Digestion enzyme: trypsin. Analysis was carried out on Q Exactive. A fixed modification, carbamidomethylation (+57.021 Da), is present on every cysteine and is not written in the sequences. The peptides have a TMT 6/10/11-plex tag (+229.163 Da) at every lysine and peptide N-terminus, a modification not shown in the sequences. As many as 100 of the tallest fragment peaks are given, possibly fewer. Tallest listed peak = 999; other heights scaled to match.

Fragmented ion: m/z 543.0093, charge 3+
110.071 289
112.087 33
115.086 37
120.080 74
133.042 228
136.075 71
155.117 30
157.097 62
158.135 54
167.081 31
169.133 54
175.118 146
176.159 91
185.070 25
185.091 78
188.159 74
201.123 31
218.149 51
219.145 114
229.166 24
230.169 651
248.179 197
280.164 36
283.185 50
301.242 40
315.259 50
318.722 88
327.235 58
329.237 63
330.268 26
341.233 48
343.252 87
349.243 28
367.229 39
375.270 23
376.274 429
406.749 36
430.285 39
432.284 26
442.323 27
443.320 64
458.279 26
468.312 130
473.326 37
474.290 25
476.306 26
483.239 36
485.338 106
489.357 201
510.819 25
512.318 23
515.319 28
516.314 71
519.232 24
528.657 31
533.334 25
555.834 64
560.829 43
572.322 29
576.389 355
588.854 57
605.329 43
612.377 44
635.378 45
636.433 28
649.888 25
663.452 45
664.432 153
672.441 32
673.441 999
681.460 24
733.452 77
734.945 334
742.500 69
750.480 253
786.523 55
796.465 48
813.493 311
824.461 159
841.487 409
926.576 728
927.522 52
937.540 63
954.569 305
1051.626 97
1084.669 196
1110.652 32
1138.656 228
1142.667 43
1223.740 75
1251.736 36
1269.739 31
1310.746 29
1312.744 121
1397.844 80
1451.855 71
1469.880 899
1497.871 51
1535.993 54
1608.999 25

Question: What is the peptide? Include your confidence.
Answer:
#1 VRPVCLPSLK | very strong, 99%

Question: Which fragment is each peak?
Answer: 112.087 (immonium R-NH3); 133.042 (immonium C(cam)); 230.169 (whole tag); 283.185 (b3-NH3²⁺); 301.242 (a1); 329.237 (b1); 341.233 (b4²⁺); 376.274 (y1); 468.312 (b2-NH3); 485.338 (b2); 489.357 (y2); 560.829 (b8-H2O²⁺); 576.389 (y3); 649.888 (y9²⁺); 663.452 (b4-H2O); 664.432 (b4-NH3); 673.441 (y4); 681.460 (b4); 786.523 (y5); 813.493 (a5); 824.461 (b5-NH3); 841.487 (b5); 926.576 (a6); 937.540 (b6-NH3); 954.569 (b6); 1051.626 (b7); 1138.656 (b8); 1142.667 (y8); 1223.740 (a9); 1251.736 (b9)

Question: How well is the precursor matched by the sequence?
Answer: m/z (calc) = 543.0092; error = +0.2 ppm.